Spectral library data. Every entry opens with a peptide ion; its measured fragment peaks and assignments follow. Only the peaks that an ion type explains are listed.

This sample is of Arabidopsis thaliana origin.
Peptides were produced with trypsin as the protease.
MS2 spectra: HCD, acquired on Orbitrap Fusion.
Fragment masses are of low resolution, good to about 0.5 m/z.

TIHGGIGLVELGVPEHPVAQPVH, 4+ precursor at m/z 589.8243
352.3 24 y3 or b3
442.8 13 y8^2+
466.3 6 b5
551.4 10 y5
556.3 100 y10^2+
579.5 7 b6
605.4 6 y11^2+
634.0 22 y12^2+
636.5 25 b7
637.4 12 b7 iso1
690.5 11 y13^2+
721.6 10 a8
731.5 6 b8-18
747.5 36 y7
748.5 15 y7 iso1
749.6 54 b8
750.5 31 b8 iso1
755.4 8 y14^2+
848.6 20 b9
849.7 9 b9 iso1
884.6 5 y8
977.7 27 b10
978.8 17 b10 iso1
1110.8 16 y10
1111.8 14 y10 iso1
Match probability: 0.99

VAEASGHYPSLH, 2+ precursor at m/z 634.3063
269.2 17 y2
272.1 21 a3
300.2 28 b3
453.4 100 y4
454.3 23 y4 iso1
485.0 31 y9^2+
584.9 49 y11^2+
616.5 44 y5
617.4 22 y5 iso1
652.4 32 b7
753.5 14 y6
810.6 31 y7
811.6 19 y7 iso1
815.5 54 b8
816.5 28 b8 iso1
897.7 52 y8
898.7 18 y8 iso1
968.7 28 y9
969.8 16 y9 iso1
1094.8 15 b11-18
1097.7 30 y10
1098.7 14 y10 iso1
1112.8 26 b11
Match probability: 0.99

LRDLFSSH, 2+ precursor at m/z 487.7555
243.2 54 y2
253.2 24 b2-17
270.4 12 b2
330.2 20 y3
368.3 13 b3-17
385.3 27 b3
478.8 28 prec-18^2+
498.4 21 b4
645.5 30 b5
714.5 34 b6-18
715.5 20 b6-18 iso1
732.5 54 b6
733.5 21 b6 iso1
801.6 62 b7-18
802.7 25 b7-18 iso1
819.6 100 b7
Match probability: 0.99

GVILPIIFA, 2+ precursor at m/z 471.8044
237.1 95 y2
242.3 7 a3
270.1 100 b3
355.3 15 a4
383.3 33 b4
452.3 23 a5
480.4 58 b5
481.5 9 b5 iso1
560.4 13 y5
565.5 10 a6
593.5 62 b6
594.6 12 b6 iso1
Match probability: 0.90

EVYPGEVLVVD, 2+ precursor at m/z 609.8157
201.1 40 a2
229.1 24 b2
233.1 100 y2
364.4 17 a3
546.4 30 b5
657.3 29 b6-18
675.2 28 b6
774.5 71 b7
775.6 29 b7 iso1
887.6 65 b8
888.5 38 b8 iso1
986.7 19 b9
Match probability: 0.95

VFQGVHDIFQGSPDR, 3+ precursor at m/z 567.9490
219.2 100 a2
247.1 31 b2
387.3 75 y3
531.4 78 y5 or b5
659.4 52 y6
664.4 55 y12^2+
789.5 30 y7-17
802.1 36 y14^2+
806.6 78 y7
919.6 32 y8
1034.7 36 y9
Match probability: 0.99